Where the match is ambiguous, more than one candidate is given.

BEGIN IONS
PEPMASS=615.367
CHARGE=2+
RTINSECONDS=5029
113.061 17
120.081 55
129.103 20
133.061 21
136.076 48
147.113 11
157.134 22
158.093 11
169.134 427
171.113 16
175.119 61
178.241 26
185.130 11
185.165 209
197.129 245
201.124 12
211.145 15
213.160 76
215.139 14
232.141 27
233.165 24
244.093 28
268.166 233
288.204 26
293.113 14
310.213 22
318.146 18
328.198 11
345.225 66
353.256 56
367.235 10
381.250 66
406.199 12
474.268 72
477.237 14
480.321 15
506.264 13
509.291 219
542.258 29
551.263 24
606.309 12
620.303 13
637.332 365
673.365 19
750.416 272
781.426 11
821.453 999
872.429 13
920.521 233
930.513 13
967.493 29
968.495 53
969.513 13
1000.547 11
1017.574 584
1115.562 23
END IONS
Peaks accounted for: {"Imm-Y": 136.076, "internal AI-CO": 157.134, "y1-NH3": 158.093, "internal PV-CO": 169.134, "internal VA": 171.113, "y1": 175.119, "internal AI": 185.130, "a2": 185.165, "internal PV": 197.129, "internal LP": 211.145, "b2": 213.160, "y2": 232.141, "internal PVA": 268.166, "internal YE": 293.113, "b3": 310.213, "y3-NH3": 328.198, "y3": 345.225, "internal LPVA": 381.250, "internal IYE": 406.199, "y4": 474.268, "internal AIYE": 477.237, "b5": 480.321, "y9^2": 509.291, "y5-NH3": 620.303, "y5": 637.332, "y6": 750.416, "y7": 821.453, "y8": 920.521, "y9-NH3": 1000.547, "y9": 1017.574}
Match: VLPVAIYELGR
Probability correct: 99%
Modified residues: none | Molecular formula: C58H96N14O15 | Monoisotopic mass: 1228.7180 Da | Cleavages seen: 9 of 10 | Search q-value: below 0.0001 | Order not fixed by the main ion series: V1-L2

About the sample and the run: The sample originates from Moorella thermoacetica ATCC 39073. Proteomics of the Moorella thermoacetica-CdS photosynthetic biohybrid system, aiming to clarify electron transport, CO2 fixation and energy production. Sample details: strain: ATCC 39073. The protein sample was treated with trypsin for digestion. Recorded with HCD fragmentation (instrument: Orbitrap Fusion Lumos).